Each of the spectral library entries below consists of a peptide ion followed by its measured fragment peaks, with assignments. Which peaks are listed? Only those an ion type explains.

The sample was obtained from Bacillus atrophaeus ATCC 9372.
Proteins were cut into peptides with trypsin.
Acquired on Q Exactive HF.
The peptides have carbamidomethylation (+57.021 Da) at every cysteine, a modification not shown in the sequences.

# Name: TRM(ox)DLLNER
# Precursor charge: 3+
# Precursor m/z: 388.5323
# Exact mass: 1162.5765
86.097;1000 imm(L/I)
175.118;313 y1
260.609;104 b4++
304.160;117 y2
317.153;60 b5++
401.178;82 y3-NH3
418.203;469 y3
456.217;188 b4-CH4SO
520.216;392 b4
531.290;327 y4
633.297;220 b5
//
Certainty: very strong

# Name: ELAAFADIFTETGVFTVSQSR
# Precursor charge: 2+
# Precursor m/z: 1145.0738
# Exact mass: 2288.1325
175.119;77 y1
191.117;50 internal-AF-CO
215.138;82 a2
219.112;54 internal-AF
243.134;118 b2
262.151;57 y2
290.149;77 internal-AAF
296.159;139 b3-H2O
314.170;207 b3
334.139;106 internal-FAD
361.187;38 internal-AAFA
367.198;193 b4-H2O
385.211;148 b4
390.206;77 y3
405.176;85 internal-AFAD
460.215;34 y4-NH3
477.239;399 y4
504.281;57 a5
514.265;130 b5-H2O
532.274;86 b5
576.312;132 y5
585.302;64 b6-H2O
677.352;215 y6
700.332;119 b7-H2O
718.338;208 b7
824.426;381 y7
831.421;97 b8
923.486;108 y8
978.485;34 b9
980.516;366 y9
1064.527;41 y10-NH3
1081.562;436 y10
1210.608;291 y11
1293.630;62 y12-H2O
1311.651;584 y12
1440.702;80 y13-H2O
1441.707;87 y13-NH3
1458.723;1000 y13
1571.804;266 y14
1686.826;349 y15
1757.870;307 y16
1904.944;133 y17
1975.985;51 y18
//
Certainty: very strong

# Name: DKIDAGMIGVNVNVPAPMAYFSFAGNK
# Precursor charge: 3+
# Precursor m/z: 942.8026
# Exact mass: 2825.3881
197.128;58 internal-VP
201.106;82 internal-PM-CO
214.118;143 internal-VN
226.119;62 b2-H2O
227.102;52 b2-NH3
229.099;78 internal-PM
244.129;65 b2
261.156;30 y2
271.138;46 internal-GVN
300.136;87 internal-APM
318.176;39 y3
328.161;79 internal-NVN
357.215;51 b3
370.207;38 internal-GVNV
384.221;29 internal-IGVN
389.213;42 y4
397.191;30 internal-PAPM
427.230;46 internal-VNVN
463.199;46 internal-PMAY
468.227;45 internal-PAPMA
472.240;52 b4
536.283;52 y5
543.277;39 b5
557.778;47 b11++
600.295;30 b6
607.322;70 b12++
610.273;31 internal-PMAYF
616.791;353 y11++
623.313;124 y6
631.291;46 internal-PAPMAY
700.839;71 y13++
713.871;79 b14++
731.336;115 b7
770.382;165 y7
844.423;138 b8
901.441;75 b9
933.446;170 y8
1000.509;129 b10
1004.485;218 y9
1097.536;29 b11-NH3
1114.553;160 b11
1135.522;76 y10
1213.616;78 b12
1232.576;465 y11
1303.617;92 y12
1327.668;120 b13
1382.654;33 y13-H2O
1383.649;53 y13-NH3
1400.664;1000 y13
1426.734;163 b14
1499.717;41 y14
//
Certainty: very strong

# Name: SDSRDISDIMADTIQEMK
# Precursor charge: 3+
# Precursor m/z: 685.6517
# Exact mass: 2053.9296
147.113;71 y1
175.089;40 internal-MA-CO
183.112;17 internal-IS-H2O
187.144;31 internal-TI-CO
197.129;20 internal-TI-H2O
201.123;55 internal-IS
203.065;39 b2
203.083;22 internal-MA
215.138;30 internal-TI
217.080;20 internal-DT
229.117;21 internal-DI
242.150;22 internal-IQ
258.108;40 internal-QE
270.106;33 internal-ADT-H2O
278.153;76 y2
288.118;35 internal-ADT
318.111;31 internal-MAD
371.190;17 internal-IQE
389.190;81 y3-H2O
407.196;67 y3
429.683;23 b8-H2O++
438.688;74 b8++
495.226;34 b9++
517.240;36 y4-H2O
518.229;75 y4-NH3
535.252;132 y4
561.226;40 b5
587.264;39 b11-H2O++
648.336;120 y5
656.293;22 b6-H2O
674.309;221 b6
743.333;21 b7-H2O
749.385;180 y6
761.343;44 b7
846.398;68 y7-H2O
847.391;33 y7-NH3
858.361;32 b8-H2O
864.413;321 y7
876.368;1000 b8
917.429;60 y8-H2O
918.432;71 y8-NH3
935.449;433 y8
971.447;21 b9-H2O
989.451;503 b9
1048.475;28 y9-H2O
1066.490;167 y9
1092.492;27 a10
1120.487;104 b10
1191.535;25 b11
//
Certainty: very strong